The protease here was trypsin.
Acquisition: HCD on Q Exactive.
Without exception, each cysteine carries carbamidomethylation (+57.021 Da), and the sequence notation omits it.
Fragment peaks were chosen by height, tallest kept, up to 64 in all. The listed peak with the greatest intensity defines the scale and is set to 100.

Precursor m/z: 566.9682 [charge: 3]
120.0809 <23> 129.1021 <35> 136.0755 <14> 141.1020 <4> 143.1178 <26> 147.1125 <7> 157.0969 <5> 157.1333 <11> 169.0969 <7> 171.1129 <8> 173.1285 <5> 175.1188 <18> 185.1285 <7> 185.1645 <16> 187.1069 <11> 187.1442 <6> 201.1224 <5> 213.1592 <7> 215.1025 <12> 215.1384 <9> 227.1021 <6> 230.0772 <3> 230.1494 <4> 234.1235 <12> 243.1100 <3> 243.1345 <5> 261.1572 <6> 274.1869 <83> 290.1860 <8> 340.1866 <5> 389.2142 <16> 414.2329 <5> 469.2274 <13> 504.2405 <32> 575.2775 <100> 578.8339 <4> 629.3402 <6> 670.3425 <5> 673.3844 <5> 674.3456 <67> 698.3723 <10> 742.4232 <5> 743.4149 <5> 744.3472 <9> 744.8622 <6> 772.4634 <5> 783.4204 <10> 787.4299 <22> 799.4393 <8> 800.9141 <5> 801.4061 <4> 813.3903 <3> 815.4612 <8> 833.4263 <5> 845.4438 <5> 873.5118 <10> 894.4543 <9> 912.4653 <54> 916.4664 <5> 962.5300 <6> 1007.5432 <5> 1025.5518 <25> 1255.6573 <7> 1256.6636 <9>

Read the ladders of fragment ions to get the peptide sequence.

Precursor (3+) at m/z 566.9682: neutral mass 1697.883 Da.

y series from the C-terminal end, starting value H2O + H+ (19.018):
y1 175.1188: +156.1010 = R
y2 274.1869: +99.0681 = V
y3 389.2142: +115.0273 = D
y4 504.2405: +115.0263 = D
y5 575.2775: +71.0370 = A
y6 674.3456: +99.0681 = V
y7 787.4299: +113.0843 = L/I
y8 916.4664: +129.0365 = E
y? 1255.6573: +339.1909 = unidentified residues
MH+ minus the last y ion: 443.23 = unidentified residues

The b series is read from the N-terminus and starts from a proton (1.007):
b2 215.1025: +214.0952 = a gap that could be D + V
b? 670.3425: +455.2400 = unidentified residues
b? 783.4204: +113.0779 = L/I
b? 912.4653: +129.0449 = E
b? 1025.5518: +113.0865 = L/I

b 215.1025 plus y 1255.6573 differs from the neutral mass plus two protons by 229.14 = a gap that could be K + T
b 670.3425 plus y 1255.6573 differs from the neutral mass plus two protons by 226.10 = a gap that could be E + P

Putting the steps together: <214.0952><229.14><226.10>LELVADDVR. This is not a full sequence. Each L may be isoleucine.

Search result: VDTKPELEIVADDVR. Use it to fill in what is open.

- VD: calculated 214.095, observed 214.0952
- TK: calculated 229.143, observed 229.14
- PE: calculated 226.095, observed 226.10
The whole peptide comes to 1697.884 Da, against 1697.883 measured.

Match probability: 99%
Fragment ions: 175.1188 y1, 274.1869 y2, 389.2142 y3, 504.2405 y4, 575.2775 y5, 674.3456 y6, 787.4299 y7, 916.4664 y8, 1255.6573 y11, 215.1025 b2, 670.3425 b6, 783.4204 b7, 912.4653 b8, 1025.5518 b9, 894.4543 b8-H2O, 1007.5432 b9-H2O, 187.1069 a2, 143.1178 internal VA-CO, 171.1129 internal VA, 185.1645 internal IV-CO, 213.1592 internal IV, 215.1384 internal EL-CO, 227.1021 internal PE, 230.1494 internal TK, 243.1345 internal EL, 340.1866 internal PEL, 469.2274 internal PELE, 1256.6636 y11 13C